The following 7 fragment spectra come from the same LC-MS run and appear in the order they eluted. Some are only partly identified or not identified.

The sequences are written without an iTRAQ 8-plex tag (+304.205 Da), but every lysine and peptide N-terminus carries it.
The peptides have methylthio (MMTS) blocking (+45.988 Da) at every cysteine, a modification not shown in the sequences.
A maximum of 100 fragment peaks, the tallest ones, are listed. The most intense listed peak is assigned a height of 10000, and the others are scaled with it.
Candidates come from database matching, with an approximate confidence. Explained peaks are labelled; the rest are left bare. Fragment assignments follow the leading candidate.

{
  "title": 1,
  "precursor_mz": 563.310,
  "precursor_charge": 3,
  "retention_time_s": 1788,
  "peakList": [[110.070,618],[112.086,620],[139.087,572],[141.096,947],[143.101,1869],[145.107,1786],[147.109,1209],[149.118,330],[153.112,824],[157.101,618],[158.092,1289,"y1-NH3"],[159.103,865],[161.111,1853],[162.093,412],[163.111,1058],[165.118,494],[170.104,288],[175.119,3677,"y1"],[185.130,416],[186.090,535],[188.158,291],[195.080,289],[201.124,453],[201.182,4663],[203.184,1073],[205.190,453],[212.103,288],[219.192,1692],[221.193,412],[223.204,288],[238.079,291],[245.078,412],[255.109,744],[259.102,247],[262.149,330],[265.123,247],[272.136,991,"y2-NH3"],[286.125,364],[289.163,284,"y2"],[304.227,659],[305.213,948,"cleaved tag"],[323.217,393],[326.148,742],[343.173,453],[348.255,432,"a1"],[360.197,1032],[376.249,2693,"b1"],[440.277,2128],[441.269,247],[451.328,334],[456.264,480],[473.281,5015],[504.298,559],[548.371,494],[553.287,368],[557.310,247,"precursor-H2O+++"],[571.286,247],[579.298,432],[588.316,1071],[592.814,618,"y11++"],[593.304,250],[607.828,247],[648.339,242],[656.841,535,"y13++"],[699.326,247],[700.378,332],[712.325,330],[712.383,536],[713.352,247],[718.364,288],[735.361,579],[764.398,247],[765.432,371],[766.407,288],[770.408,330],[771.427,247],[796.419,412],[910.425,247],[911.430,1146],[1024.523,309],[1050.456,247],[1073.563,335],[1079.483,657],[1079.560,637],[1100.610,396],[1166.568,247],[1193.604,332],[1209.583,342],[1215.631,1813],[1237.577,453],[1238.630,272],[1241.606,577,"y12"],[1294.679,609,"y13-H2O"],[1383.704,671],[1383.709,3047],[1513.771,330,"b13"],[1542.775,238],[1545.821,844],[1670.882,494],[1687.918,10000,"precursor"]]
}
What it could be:
  AAGGMLELPAPSNR (40%)

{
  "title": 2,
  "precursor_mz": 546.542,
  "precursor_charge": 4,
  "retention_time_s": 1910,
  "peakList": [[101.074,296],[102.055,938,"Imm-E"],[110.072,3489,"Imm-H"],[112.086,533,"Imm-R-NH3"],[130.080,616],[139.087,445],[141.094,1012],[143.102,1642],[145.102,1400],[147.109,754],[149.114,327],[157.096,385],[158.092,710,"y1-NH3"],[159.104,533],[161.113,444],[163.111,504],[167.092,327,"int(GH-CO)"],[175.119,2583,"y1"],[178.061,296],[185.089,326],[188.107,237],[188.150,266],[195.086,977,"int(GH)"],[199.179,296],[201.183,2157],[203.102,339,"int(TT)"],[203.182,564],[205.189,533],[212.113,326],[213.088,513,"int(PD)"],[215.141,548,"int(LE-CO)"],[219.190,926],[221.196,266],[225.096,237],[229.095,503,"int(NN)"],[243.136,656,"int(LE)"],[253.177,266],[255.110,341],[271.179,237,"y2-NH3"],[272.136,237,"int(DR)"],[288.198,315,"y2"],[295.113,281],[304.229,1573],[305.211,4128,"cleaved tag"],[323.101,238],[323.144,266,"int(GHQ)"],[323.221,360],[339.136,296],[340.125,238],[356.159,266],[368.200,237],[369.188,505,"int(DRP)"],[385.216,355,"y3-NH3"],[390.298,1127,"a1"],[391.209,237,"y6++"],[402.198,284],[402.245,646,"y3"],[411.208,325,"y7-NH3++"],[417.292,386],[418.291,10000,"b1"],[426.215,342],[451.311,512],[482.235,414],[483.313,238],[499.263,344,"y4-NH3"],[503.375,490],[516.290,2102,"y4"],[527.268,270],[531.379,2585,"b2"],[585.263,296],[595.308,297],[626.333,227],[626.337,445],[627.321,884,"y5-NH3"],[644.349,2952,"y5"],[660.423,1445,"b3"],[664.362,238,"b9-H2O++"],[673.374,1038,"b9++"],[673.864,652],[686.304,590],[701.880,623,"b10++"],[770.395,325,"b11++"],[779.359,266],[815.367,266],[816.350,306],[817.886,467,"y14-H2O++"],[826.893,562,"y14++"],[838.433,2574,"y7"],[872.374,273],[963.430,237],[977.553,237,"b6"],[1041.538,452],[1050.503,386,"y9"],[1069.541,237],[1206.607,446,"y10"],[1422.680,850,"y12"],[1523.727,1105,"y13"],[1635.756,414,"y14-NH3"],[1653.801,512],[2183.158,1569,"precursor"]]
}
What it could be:
  LLETTDRPDGHQNNLR (99%)

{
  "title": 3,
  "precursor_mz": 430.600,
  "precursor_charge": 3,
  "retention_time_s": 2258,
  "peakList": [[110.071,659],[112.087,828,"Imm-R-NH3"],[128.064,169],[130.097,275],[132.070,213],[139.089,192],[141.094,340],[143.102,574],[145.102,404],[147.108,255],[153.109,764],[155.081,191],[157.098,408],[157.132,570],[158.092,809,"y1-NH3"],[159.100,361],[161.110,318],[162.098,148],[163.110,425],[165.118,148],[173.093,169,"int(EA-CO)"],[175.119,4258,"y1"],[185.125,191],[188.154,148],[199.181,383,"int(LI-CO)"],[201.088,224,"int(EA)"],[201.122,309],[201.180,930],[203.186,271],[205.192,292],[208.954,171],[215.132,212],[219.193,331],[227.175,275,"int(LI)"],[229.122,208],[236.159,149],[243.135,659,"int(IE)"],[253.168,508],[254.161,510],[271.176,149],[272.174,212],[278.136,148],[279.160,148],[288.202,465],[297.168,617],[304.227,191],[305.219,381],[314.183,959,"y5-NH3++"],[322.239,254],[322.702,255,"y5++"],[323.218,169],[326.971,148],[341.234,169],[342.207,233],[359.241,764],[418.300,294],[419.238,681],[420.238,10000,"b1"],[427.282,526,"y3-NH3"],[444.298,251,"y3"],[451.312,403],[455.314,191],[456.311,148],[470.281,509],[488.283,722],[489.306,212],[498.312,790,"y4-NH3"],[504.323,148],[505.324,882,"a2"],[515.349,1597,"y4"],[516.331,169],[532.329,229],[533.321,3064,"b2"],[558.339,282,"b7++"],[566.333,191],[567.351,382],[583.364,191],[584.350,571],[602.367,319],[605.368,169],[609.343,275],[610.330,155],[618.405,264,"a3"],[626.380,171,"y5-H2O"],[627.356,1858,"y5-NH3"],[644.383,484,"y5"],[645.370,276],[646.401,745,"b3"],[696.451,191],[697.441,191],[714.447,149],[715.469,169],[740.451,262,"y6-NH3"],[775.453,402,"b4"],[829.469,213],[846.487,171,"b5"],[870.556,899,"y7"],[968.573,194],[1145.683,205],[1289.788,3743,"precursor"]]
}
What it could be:
  DLIEAIRR (98%)

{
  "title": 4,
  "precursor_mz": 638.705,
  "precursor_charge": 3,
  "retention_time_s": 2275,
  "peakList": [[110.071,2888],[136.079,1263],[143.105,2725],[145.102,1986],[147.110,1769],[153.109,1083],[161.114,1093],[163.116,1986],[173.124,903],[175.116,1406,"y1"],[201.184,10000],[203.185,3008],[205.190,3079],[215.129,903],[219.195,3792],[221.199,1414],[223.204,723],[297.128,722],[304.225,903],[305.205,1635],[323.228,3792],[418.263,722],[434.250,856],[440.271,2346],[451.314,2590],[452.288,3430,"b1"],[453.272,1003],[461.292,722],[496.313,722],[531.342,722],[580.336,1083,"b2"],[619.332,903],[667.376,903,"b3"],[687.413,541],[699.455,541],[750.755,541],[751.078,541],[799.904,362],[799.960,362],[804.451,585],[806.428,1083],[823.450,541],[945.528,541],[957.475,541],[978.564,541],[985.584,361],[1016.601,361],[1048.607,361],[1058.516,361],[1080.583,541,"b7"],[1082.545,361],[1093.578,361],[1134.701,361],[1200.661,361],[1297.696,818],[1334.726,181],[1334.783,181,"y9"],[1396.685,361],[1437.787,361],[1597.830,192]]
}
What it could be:
  FQSLNADINKR (90%)

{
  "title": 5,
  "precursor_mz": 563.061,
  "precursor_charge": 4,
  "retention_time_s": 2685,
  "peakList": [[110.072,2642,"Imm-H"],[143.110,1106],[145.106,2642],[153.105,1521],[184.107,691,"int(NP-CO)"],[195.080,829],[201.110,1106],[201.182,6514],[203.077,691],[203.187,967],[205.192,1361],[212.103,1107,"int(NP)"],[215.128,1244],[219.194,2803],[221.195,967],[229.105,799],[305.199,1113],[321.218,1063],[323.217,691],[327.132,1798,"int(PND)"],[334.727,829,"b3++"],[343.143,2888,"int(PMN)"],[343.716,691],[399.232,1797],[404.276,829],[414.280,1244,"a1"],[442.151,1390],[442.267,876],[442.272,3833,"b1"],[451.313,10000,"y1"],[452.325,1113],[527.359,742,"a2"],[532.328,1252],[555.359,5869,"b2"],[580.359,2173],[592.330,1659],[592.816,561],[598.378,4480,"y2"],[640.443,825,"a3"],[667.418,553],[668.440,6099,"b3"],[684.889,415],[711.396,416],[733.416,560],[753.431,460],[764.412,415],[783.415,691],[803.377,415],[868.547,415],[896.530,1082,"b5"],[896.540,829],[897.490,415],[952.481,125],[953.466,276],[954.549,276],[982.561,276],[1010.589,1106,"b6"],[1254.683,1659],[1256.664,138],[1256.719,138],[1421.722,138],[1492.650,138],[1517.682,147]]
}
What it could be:
  HLIPMNPNDDSLFK (99%)

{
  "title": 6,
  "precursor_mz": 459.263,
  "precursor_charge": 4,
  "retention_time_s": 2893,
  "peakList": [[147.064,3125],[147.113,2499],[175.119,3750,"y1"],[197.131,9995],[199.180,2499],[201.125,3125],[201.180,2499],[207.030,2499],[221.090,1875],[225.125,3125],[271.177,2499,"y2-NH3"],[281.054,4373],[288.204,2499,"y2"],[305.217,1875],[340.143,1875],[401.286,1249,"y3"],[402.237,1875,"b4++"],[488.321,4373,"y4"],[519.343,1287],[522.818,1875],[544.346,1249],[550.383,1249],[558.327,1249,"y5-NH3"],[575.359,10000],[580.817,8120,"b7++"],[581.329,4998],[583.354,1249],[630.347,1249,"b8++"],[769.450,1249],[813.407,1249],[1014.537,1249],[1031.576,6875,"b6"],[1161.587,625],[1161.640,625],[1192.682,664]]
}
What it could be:
  NLRDIDEVSSLLR (99%)

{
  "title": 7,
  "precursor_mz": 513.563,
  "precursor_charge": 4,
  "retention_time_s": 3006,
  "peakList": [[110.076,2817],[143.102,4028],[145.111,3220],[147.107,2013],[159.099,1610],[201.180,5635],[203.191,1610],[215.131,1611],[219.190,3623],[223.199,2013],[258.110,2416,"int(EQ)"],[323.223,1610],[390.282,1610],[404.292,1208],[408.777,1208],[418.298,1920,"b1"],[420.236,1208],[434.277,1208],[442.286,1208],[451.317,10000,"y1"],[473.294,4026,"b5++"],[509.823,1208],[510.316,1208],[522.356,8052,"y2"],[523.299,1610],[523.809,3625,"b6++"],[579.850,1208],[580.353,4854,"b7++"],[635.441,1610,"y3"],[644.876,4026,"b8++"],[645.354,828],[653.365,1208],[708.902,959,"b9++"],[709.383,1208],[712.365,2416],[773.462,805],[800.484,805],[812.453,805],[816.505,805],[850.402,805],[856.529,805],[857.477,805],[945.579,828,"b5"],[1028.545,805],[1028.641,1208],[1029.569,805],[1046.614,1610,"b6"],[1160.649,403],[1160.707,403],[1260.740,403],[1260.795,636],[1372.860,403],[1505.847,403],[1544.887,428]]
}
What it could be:
  IRLEETLEQLAK (99%)

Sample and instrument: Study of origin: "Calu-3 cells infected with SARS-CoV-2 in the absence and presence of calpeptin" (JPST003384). Derived from Homo sapiens. The sample: strain: Calu-3; material: cells. Peptides were generated by digestion with trypsin. Instrument: TripleTOF 5600.